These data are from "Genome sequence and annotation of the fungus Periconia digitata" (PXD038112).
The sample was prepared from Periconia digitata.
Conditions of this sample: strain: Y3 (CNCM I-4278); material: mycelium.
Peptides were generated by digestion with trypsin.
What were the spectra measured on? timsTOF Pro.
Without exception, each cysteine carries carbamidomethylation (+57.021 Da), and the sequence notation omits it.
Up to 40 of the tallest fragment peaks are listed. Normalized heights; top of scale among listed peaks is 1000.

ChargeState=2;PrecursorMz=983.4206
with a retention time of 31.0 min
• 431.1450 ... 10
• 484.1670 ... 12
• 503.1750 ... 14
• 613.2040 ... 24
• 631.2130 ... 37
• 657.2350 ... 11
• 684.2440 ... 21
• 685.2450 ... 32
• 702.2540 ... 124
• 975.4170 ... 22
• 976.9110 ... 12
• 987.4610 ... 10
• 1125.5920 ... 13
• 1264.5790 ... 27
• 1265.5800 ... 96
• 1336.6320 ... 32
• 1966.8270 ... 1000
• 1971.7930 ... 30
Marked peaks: 1264.58 y11 | 431.15 b4 | 631.21 b6 | 702.25 b7 | 484.17 b5-H2O | 613.20 b6-H2O | 684.24 b7-H2O
Peptide: EGDEAEAPAEEFEGNMLK
ID confidence: 0.60
Competing matches: none found
Neutral mass: 1964.827 Da